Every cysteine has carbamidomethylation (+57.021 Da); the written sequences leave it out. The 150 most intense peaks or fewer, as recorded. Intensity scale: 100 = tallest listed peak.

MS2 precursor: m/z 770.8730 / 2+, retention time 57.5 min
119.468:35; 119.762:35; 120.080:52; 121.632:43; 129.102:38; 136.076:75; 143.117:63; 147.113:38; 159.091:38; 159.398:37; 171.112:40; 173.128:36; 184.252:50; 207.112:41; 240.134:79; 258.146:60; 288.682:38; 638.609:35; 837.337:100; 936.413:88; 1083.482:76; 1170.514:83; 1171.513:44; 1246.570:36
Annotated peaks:
y1 +K	147.11
y7	837.34
y8 +V	936.41
y9 +F	1083.48
y10 +S	1170.51
b2 +GL	171.11
b3 +S	258.15
y1-18	129.10
b3-18	240.13
a2	143.12
Imm-F	120.08
y10 13C	1171.51
Candidate peptides:
#1 GLSISFVSTEEDEK, almost certain, 99%
Mods: none; Calculated monoisotopic mass: 1539.7304 Da; Share of listed intensity explained: 60%; Backbone bonds with an ion: 7 of 13; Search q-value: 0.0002; Protein match: ATP-dependent RNA helicase SUB2 (ASPBRDRAFT_129965, A0A1L9UE91); Protein positions: 399-412; Neutral mass: 1539.731 Da; Order taken from the database: G1-L2, S8-E13

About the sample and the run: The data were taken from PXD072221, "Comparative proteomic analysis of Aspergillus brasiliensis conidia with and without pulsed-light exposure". This sample is of Aspergillus brasiliensis CBS 101740 origin. The sample: strain: CBS 101740; material: conidia; treatment: untreated control; dose: 0 J/cm2. Protease: trypsin. MS instrument: Q Exactive HF.